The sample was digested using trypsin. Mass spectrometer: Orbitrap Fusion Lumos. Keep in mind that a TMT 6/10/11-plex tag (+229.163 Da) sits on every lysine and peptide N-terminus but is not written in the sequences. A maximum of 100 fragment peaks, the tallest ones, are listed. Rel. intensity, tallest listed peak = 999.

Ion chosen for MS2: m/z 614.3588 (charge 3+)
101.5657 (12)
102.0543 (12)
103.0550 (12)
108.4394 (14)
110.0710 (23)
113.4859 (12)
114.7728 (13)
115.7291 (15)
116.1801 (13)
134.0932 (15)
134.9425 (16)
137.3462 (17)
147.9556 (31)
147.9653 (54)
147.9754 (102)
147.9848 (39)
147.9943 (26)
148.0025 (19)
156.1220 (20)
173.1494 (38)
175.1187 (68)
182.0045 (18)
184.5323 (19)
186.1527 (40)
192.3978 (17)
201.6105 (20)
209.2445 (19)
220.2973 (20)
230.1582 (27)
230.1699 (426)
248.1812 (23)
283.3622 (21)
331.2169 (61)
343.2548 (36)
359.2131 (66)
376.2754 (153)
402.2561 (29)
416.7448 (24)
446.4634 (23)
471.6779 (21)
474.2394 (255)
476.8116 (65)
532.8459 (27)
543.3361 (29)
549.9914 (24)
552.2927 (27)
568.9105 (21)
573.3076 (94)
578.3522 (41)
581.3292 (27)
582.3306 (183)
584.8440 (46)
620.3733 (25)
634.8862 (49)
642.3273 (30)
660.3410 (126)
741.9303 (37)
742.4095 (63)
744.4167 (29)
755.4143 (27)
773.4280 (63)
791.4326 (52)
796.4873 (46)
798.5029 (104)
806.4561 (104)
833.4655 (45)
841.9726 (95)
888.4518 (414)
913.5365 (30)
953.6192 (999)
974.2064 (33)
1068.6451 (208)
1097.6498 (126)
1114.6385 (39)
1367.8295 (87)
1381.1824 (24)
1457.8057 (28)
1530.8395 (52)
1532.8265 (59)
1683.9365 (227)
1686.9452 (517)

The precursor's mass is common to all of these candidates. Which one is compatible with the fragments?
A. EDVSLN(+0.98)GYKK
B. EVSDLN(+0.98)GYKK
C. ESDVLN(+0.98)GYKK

A, that is, EDVSLN(+0.98)GYKK.

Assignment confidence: almost certain
Fragment ions: 376.2754 -> y1; 953.6192 -> y4; 1068.6451 -> y5; 634.8862 -> y7++; 1367.8295 -> y8; 741.9303 -> y9++; 359.2131 -> b1; 474.2394 -> b2; 573.3076 -> b3; 660.3410 -> b4; 773.4280 -> b5; 888.4518 -> b6; 642.3273 -> b4-H2O; 755.4143 -> b5-H2O; 331.2169 -> a1; 578.3522 -> int(GYK); 102.0543 -> Imm-E; 230.1699 -> cleaved tag